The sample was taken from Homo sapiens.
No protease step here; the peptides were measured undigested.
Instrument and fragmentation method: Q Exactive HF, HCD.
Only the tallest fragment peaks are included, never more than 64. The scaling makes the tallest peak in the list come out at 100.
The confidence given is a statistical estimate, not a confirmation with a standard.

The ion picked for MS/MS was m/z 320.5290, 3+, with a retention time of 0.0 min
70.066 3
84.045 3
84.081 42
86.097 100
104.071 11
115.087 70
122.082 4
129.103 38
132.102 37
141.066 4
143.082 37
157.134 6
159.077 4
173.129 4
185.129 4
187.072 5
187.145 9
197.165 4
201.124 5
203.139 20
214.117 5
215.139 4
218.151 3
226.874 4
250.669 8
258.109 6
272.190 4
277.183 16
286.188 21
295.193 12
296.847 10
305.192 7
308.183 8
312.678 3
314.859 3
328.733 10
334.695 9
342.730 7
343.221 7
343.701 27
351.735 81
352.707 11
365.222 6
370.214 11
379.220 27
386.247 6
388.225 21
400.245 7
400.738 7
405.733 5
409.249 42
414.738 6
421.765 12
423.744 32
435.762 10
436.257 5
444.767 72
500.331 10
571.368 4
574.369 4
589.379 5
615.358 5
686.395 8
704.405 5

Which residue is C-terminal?
The residue is leucine or isoleucine (L/I).

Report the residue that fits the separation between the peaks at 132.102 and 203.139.
For a gap of 71.037, the match is alanine (A), with residue mass 71.037.

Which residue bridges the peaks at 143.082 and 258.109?
The gap comes to 115.027. The residue that fits is aspartate (D), residue mass 115.027.

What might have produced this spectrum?
AADKRSKAL
Confidence: 0.99
Not ruled out: n/a

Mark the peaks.
84.08 -> imm K-17, 86.10 -> imm L/I, 115.09 -> a(2), 132.10 -> y(1), 143.08 -> b(2), 159.08 -> internal AD-28, 185.13 -> y(2)-18, 187.07 -> internal AD, 201.12 -> y(4)-17^2+, 203.14 -> y(2), 258.11 -> b(3), 296.85 -> y(8)^3+, 342.73 -> y(6)-18^2+, 343.22 -> y(6)-17^2+, 351.74 -> y(6)^2+, 370.21 -> b(7)-18^2+, 379.22 -> b(7)^2+, 400.25 -> y(7)-18^2+, 400.74 -> y(7)-17^2+, 405.73 -> b(8)-18^2+, 409.25 -> y(7)^2+, 414.74 -> b(8)^2+, 435.76 -> y(8)-18^2+, 436.26 -> y(8)-17^2+, 444.77 -> y(8)^2+, 500.33 -> internal KRSK, 574.37 -> y(5)